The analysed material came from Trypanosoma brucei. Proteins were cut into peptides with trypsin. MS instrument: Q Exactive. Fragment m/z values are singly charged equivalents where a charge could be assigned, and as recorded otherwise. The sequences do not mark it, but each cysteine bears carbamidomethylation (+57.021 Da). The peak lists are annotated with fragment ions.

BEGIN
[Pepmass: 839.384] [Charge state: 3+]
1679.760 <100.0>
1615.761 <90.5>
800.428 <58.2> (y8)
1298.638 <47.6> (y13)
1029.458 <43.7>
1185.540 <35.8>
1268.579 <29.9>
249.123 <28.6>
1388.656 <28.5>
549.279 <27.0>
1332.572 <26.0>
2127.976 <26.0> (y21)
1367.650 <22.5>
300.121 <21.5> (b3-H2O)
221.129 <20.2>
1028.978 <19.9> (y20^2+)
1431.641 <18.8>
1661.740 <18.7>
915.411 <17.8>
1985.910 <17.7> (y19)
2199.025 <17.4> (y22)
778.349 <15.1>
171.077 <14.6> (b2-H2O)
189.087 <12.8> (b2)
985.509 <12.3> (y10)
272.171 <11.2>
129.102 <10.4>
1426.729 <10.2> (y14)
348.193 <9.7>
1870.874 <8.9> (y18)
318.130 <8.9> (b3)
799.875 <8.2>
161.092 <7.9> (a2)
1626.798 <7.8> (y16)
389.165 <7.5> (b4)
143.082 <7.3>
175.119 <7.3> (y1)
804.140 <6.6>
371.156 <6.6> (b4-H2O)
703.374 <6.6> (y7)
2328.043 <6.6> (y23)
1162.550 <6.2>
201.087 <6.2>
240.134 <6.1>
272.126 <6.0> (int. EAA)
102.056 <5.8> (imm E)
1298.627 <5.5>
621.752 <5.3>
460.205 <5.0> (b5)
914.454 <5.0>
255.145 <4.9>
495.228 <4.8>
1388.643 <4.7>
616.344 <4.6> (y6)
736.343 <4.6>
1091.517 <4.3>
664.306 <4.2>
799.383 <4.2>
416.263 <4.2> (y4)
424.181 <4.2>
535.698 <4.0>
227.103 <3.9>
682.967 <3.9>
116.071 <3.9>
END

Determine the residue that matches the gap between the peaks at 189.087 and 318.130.
Between the peaks lies a gap of 129.043, matching glutamate (E), for which the residue mass is 129.043.

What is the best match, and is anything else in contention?
STEAAADEDAEKPTDANPSAEAAVR (confidence 99%)

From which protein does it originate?
Uncharacterized protein (Tb11.01.8770, Q380Y7), residues 936 to 960.

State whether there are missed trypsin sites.
No, none.

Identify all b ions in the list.
b2, b3, b4 and b5.